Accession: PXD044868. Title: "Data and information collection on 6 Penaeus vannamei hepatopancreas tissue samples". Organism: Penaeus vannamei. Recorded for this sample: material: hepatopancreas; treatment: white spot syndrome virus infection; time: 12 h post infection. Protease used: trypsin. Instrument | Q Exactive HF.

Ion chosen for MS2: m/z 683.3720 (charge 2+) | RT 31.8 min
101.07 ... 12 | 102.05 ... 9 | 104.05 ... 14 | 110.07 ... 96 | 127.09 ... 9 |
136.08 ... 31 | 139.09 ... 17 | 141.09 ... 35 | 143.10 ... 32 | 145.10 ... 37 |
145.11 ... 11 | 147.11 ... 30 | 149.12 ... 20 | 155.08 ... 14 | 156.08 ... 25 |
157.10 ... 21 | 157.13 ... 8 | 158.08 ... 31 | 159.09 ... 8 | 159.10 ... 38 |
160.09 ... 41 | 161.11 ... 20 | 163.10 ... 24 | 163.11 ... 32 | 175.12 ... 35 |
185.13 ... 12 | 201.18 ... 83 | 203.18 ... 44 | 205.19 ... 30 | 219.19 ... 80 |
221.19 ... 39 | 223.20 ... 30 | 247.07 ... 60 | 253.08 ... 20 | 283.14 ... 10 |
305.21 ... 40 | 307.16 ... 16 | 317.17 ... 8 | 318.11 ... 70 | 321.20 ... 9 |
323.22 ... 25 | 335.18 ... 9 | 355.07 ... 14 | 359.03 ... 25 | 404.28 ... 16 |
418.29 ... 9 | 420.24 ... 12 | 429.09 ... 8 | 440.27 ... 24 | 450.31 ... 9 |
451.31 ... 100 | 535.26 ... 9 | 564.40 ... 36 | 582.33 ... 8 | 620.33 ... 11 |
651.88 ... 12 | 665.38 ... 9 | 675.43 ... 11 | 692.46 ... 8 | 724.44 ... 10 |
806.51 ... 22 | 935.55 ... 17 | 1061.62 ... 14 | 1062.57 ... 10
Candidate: MDALENQLK[iTRAQ8plex]
Posterior probability: 0.99
Could also be: none in contention
Molecular formula: C51[13C]7H100N15[15N]O19S
Backbone bonds with an ion: 7 of 8
Precursor neutral mass: 1364.729 Da
Labelled peaks:
101.07 imm Q
102.05 imm E
104.05 imm M
247.07 b2
318.11 b3
451.31 y1
564.40 y2
675.43 y3-17
692.46 y3
806.51 y4
935.55 y5